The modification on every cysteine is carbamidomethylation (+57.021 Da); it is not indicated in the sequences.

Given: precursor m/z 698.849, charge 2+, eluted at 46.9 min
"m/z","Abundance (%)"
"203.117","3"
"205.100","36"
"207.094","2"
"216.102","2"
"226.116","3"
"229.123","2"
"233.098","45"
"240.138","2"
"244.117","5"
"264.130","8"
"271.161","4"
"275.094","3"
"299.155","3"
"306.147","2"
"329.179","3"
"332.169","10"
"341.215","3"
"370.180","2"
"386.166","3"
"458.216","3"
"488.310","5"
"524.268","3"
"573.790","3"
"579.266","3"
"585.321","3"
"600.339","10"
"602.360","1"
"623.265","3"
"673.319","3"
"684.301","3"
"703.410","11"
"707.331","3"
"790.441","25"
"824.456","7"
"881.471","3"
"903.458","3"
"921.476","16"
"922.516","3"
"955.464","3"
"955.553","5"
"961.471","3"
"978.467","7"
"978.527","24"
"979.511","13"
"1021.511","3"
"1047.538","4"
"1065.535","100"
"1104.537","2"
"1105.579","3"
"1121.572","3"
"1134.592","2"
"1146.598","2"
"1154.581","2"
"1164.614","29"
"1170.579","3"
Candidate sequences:
- TMVSGMSTNTVLR | 0.99
Modified residues: none
Monoisotopic mass: 1395.6850 Da
Matched intensity: 66%
Precursor neutral mass: 1395.683 Da
Marked peaks: y10 (1065.54) | b2 (233.10) | a2 (205.10) | y11 (1164.61) | y7 (790.44) | y8 (921.48) | y6 (703.41) | b3 (332.17) | y4 (488.31) | y10-H2O (1047.54) | y10-H2O^2+ (524.27) | y11-H2O^2+ (573.79) | b5-H2O (458.22) | y8-H2O (903.46) | y9-NH3 (961.47) | y11-H2O (1146.60) | y5 (602.36)

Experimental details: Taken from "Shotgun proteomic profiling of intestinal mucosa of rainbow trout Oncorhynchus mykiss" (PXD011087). Sample origin: Oncorhynchus mykiss. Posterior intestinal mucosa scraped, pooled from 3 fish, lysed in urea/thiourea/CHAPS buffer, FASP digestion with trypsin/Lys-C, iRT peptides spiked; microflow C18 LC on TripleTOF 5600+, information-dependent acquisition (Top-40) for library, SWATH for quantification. Experimental condition: material: posterior intestinal mucosa; treatment: mock exposure (sterile tryptic soya broth); time: 3 days post exposure; extract: FASP tryptic digest. The peptides result from digestion with trypsin. Analysis was carried out on TripleTOF 5600.